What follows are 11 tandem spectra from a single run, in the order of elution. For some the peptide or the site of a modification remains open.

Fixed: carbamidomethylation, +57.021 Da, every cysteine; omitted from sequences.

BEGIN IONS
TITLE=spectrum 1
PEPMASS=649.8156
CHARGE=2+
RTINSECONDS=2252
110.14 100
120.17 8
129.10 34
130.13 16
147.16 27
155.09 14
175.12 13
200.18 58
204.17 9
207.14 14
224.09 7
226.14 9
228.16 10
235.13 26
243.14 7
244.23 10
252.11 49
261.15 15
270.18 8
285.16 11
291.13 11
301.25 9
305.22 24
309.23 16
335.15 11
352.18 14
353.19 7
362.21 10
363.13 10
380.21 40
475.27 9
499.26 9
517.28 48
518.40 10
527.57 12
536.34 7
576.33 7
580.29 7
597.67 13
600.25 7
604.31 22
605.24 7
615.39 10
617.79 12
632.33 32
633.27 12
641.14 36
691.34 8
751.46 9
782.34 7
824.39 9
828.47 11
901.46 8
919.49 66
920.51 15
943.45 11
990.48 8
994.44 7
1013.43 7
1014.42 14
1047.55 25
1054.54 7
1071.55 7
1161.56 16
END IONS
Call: HNGAPAFSPDGTK
How sure: highly likely
Error: +8.9 ppm; Intensity explained: 52%
Peak labels: 919.49 = y9; 252.11 = b2; 517.28 = y5; 380.21 = b4; 641.14 = prec-H2O++; 129.10 = y1-H2O; 147.16 = y1; 235.13 = b2-NH3; 1047.55 = y11; 305.22 = y3; 604.31 = y6; 1161.56 = y12; 309.23 = b3; 920.51 = y9 isotope; 352.18 = a4; 291.13 = b3-H2O; 363.13 = b4-NH3; 362.21 = b4-H2O; 518.40 = y5 isotope; 499.26 = y5-H2O; 751.46 = y7; 901.46 = y9-H2O; 120.17 = immonium F; 990.48 = y10; 605.24 = y6 isotope; 782.34 = b8; 224.09 = a2; 994.44 = b10

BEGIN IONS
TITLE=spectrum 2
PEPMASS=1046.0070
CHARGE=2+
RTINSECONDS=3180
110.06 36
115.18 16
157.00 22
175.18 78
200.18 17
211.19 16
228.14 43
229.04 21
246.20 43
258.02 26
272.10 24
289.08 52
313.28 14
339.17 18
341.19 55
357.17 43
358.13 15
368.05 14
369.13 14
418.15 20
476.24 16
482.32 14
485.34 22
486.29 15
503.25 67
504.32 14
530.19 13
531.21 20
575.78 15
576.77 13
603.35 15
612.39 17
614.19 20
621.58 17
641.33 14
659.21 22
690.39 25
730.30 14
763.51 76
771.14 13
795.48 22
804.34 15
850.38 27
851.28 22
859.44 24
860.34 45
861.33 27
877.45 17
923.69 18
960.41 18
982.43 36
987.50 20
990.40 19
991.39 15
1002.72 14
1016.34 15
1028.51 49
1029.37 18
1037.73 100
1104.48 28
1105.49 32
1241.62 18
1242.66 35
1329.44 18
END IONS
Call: VQEQLDHHNLW[Dioxidation]QLENR
How sure: highly likely
Error: +3.1 ppm; Intensity explained: 40%
Peak labels: 175.18 = y1; 289.08 = y2; 860.34 = y6-NH3; 228.14 = b2; 357.17 = b3; 110.06 = immonium H; 1104.48 = y8; 850.38 = b7; 861.33 = y6-NH3 isotope; 272.10 = y2-NH3; 485.34 = b4; 659.21 = y5; 157.00 = y1-H2O; 531.21 = y4; 987.50 = b8; 418.15 = y3; 990.40 = y7; 1241.62 = y9; 339.17 = b3-H2O; 877.45 = y6; 621.58 = y9++; 200.18 = a2; 211.19 = b2-NH3; 991.39 = y7 isotope; 641.33 = y5-H2O

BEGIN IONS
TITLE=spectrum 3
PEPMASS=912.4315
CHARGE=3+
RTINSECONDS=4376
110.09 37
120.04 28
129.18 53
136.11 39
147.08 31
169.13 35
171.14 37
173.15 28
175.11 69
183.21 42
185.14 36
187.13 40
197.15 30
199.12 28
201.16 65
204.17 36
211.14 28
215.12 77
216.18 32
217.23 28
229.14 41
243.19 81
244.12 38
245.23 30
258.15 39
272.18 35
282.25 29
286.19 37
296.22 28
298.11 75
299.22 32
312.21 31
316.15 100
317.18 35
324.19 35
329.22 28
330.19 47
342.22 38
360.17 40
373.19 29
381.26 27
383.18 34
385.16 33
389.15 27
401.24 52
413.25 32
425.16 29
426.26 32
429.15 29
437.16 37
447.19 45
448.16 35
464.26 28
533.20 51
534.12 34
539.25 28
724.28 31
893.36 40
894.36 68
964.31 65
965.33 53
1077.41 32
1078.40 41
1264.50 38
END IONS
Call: TPMAESIARQSNPDDPESVLTEM[Oxidation]AK at M+2
How sure: more likely than not
Peak labels: 894.36 = y8; 964.31 = b18++; 129.18 = y1-H2O; 401.24 = b4; 330.19 = b3; 171.14 = a2; 724.28 = y13++; 147.08 = y1; 373.19 = a4; 199.12 = b2

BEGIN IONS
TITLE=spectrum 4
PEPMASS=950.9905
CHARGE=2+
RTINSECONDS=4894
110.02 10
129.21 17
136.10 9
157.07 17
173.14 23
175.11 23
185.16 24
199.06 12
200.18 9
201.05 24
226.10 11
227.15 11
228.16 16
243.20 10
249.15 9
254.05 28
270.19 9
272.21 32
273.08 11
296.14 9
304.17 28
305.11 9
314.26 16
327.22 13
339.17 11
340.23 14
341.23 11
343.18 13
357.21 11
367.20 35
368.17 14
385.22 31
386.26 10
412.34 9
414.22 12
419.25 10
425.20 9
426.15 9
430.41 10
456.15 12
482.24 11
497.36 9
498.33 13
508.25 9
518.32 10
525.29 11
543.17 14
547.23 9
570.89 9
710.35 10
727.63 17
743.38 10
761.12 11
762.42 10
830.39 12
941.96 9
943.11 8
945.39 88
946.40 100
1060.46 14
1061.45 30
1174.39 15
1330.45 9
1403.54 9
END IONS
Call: ALSLLNDIDPSTLQDER at M+1
How sure: almost certain
Intensity explained: 39%; From protein: Uncharacterized protein (SPN3US_0107, G5DEK0); Location: 22-38
Peak labels: 945.39 = y8; 367.20 = b4-H2O; 272.21 = b3; 385.22 = b4; 304.17 = y2; 254.05 = b3-H2O; 185.16 = b2; 175.11 = y1; 157.07 = y1-H2O or a2; 1060.46 = y9; 498.33 = b5; 830.39 = y7-H2O; 357.21 = a4; 386.26 = b4 isotope; 710.35 = b7-NH3; 743.38 = y6-H2O; 419.25 = y3; 547.23 = y4

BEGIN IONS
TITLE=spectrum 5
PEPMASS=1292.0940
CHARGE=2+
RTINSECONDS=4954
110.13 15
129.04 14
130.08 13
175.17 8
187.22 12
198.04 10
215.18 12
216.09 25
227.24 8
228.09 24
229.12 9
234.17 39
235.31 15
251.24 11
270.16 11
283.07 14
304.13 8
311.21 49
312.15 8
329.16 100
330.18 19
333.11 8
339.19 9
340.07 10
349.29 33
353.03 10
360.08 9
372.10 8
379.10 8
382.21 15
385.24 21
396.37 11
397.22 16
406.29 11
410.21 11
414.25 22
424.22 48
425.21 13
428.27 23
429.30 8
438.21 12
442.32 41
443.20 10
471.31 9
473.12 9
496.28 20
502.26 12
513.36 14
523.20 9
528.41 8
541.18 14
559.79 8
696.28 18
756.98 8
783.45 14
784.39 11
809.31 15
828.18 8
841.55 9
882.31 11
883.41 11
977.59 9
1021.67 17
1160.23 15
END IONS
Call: INTLVPSHDEDFCGDVSSLFDSK at M+1
How sure: almost certain
Intensity explained: 52%; From protein: Uncharacterized protein (SPN3US_0107, G5DEK0); Location: 123-145
Peak labels: 329.16 = b3; 311.21 = b3-H2O; 424.22 = b4-H2O; 442.32 = b4; 234.17 = y2; 349.29 = y3; 216.09 = y2-H2O; 228.09 = b2; 414.25 = a4; 496.28 = y4; 696.28 = y6; 1021.67 = y18++; 110.13 = immonium H; 513.36 = a5; 541.18 = b5; 783.45 = y7; 129.04 = y1-H2O; 882.31 = y8; 443.20 = b4 isotope; 977.59 = b9

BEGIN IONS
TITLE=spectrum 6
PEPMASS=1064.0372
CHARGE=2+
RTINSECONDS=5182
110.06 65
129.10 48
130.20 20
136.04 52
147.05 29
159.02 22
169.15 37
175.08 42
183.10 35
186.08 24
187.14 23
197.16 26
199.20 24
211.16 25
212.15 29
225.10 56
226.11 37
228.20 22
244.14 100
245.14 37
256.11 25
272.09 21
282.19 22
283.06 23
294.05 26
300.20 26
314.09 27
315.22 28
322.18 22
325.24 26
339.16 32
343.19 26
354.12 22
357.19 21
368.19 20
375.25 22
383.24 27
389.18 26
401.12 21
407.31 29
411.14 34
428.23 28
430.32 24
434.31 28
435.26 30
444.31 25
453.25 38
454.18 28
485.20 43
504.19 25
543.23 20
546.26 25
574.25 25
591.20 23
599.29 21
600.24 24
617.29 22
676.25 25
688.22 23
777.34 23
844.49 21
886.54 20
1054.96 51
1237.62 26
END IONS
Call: AGQGNYDALGAGMYTLLSVPK at M+1
How sure: almost certain
Intensity explained: 29%
Peak labels: 244.14 = y2; 136.04 = immonium Y; 1054.96 = prec-H2O++; 129.10 = b2 or y1-H2O; 411.14 = b5-NH3; 147.05 = y1; 428.23 = b5; 314.09 = b4; 325.24 = y3-H2O; 343.19 = y3; 574.25 = b6-NH3; 430.32 = y4; 688.22 = b7-H2O; 591.20 = b6; 777.34 = b8; 543.23 = y5

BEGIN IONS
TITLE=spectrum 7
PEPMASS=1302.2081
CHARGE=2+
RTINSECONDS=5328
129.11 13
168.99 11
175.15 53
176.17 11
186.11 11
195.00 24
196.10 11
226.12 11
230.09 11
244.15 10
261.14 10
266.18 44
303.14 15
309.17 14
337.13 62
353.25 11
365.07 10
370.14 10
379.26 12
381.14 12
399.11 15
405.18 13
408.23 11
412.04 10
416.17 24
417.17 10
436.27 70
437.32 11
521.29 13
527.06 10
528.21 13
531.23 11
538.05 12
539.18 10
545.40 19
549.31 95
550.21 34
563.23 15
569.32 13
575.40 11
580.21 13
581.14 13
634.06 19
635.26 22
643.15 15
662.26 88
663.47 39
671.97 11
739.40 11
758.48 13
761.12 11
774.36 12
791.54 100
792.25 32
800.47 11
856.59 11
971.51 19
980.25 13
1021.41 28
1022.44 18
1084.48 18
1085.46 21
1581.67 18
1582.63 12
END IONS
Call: GHAAVLLPFDPERDEVVLVEQIR at M+1
How sure: almost certain
Intensity explained: 60%
Peak labels: 791.54 = y13++; 549.31 = b6; 662.26 = b7; 436.27 = b5; 337.13 = b4; 175.15 = y1; 266.18 = b3; 550.21 = b6 isotope; 1021.41 = b10; 195.00 = b2; 416.17 = y3; 545.40 = y4; 1581.67 = y13; 1022.44 = b10 isotope; 1084.48 = y9; 399.11 = y3-NH3; 309.17 = a4; 528.21 = y4-NH3; 521.29 = a6; 1582.63 = y13 isotope; 739.40 = y6-H2O; 531.23 = b6-H2O; 437.32 = b5 isotope; 408.23 = a5; 856.59 = y7

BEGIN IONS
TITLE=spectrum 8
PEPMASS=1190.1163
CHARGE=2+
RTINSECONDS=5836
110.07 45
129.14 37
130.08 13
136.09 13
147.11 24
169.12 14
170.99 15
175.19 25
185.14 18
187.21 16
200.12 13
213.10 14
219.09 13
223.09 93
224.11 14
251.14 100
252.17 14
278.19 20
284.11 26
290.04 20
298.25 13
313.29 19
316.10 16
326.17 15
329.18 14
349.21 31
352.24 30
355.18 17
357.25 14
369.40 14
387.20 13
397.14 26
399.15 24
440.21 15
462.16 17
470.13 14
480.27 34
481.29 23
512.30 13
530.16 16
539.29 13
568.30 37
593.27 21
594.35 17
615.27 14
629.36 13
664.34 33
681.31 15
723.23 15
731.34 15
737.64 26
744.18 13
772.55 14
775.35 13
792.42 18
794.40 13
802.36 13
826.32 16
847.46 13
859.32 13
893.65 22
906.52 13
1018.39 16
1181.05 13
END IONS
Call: HITTDYKDETGVLLQALMAMK at M+1
How sure: almost certain
Intensity explained: 43%
Peak labels: 251.14 = b2; 223.09 = a2; 129.14 = y1-H2O; 568.30 = b5; 480.27 = y4; 664.34 = y6; 349.21 = y3; 352.24 = b3; 147.11 = y1; 893.65 = b16++; 593.27 = y5; 278.19 = y2; 792.42 = y7; 462.16 = y4-H2O; 731.34 = b6; 859.32 = b7; 136.09 = immonium Y; 775.35 = y7-NH3

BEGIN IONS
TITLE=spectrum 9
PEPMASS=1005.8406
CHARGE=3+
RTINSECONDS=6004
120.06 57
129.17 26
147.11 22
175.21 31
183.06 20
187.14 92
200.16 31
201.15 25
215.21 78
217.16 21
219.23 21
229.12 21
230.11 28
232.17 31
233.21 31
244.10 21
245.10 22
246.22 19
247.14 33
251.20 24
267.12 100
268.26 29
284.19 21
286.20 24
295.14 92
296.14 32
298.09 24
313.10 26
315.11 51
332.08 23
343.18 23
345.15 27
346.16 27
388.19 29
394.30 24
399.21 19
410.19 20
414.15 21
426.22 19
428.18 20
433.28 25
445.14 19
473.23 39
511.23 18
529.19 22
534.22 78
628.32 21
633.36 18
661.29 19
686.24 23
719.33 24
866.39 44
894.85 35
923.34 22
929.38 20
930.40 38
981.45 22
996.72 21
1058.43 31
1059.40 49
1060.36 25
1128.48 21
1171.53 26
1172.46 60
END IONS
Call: TLAQDVLGTTQVPYGDEVFDFGKPFE[Methyl]K
How sure: highly likely
Error: +2.9 ppm; Intensity explained: 32%
Peak labels: 187.14 = a2; 215.21 = b2; 534.22 = y4; 120.06 = immonium F; 1059.40 = y18++; 866.39 = y7; 894.85 = y15++ or b17++; 286.20 = b3; 719.33 = y6; 147.11 = y1; 981.45 = y8; 529.19 = b5; 628.32 = b6; 219.23 = y3++; 1128.48 = y9 or b11; 414.15 = b4; 511.23 = b5-H2O

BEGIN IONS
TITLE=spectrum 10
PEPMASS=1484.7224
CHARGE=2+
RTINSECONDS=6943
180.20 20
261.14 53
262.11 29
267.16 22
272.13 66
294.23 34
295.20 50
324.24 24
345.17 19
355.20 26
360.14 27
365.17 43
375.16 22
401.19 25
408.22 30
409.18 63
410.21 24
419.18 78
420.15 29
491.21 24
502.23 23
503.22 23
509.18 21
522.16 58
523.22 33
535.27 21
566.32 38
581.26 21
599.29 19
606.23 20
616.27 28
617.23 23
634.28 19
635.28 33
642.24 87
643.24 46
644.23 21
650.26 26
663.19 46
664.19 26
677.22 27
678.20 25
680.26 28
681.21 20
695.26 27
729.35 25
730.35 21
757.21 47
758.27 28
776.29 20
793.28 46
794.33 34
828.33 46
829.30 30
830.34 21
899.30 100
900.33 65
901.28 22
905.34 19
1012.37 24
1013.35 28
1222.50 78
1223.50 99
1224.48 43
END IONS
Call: SALM[Oxidation]FN[Deamidated]LQEPYFTWPLIAADGGYAFK at M+1
How sure: more likely than not
Alternatives: SALM[Oxidation]FNLQ[Deamidated]EPYFTWPLIAADGGYAFK at M+1, less likely
From protein: Maltose/maltodextrin-binding periplasmic protein (malE, P0AEX9); Location: 171-196
Peak labels (top candidate): 899.30 = y9; 642.24 = y6; 419.18 = b4; 1222.50 = y12; 272.13 = b3; 900.33 = y9 isotope; 757.21 = y7; 663.19 = b6-H2O; 643.24 = y6 isotope; 828.33 = y8; 365.17 = y3; 566.32 = b5; 294.23 = y2; 829.30 = y8 isotope; 420.15 = b4 isotope; 758.27 = y7 isotope; 401.19 = b4-H2O; 1012.37 = y10; 681.21 = b6; 776.29 = b7-H2O; 905.34 = b8-NH3

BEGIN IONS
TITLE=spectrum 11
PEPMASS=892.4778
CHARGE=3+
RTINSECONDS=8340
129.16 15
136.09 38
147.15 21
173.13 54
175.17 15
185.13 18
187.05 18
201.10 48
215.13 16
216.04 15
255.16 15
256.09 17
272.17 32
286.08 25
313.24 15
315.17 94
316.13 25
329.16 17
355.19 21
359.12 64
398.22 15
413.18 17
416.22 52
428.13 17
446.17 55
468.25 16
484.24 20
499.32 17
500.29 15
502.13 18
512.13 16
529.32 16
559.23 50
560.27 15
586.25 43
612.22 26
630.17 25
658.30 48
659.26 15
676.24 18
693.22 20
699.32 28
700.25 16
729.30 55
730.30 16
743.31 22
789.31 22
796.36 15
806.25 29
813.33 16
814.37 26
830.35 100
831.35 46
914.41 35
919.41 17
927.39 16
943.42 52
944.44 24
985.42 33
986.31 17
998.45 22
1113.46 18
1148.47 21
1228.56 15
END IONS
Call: SLDDAQIALAVIN[Deamidated]TTYASQIGLTPAK
How sure: highly likely
Alternatives: SLDDAQIALAVINTTYASQIGLTPAK at M+1, less likely
Error: +1.9 ppm; Intensity explained: 41%
Peak labels (top candidate): 315.17 = y3; 173.13 = a2; 416.22 = y4; 201.10 = b2; 586.25 = y6; 136.09 = immonium Y; 914.41 = y9; 985.42 = y10; 699.32 = y7; 814.37 = b8; 612.22 = b6-H2O; 630.17 = b6; 998.45 = b10; 743.31 = b7; 1148.47 = y11; 147.15 = y1; 502.13 = b5; 676.24 = y13++; 986.31 = y10 isotope; 413.18 = b4-H2O; 927.39 = b9; 529.32 = y5; 700.25 = y7 isotope; 796.36 = b8-H2O; 398.22 = y4-H2O

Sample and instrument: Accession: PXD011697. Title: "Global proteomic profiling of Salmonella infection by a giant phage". The sample is from Salmonella phage SPN3US. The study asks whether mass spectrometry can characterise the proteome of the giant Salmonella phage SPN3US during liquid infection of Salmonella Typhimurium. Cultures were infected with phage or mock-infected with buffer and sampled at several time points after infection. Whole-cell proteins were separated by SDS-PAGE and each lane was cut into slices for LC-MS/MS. Recorded for this sample: material: cells; medium: M9CA medium with glucose. Peptides were produced with trypsin as the protease. The mass spectrometer was Orbitrap Fusion Lumos. Fragment m/z values are accurate only to about 0.5.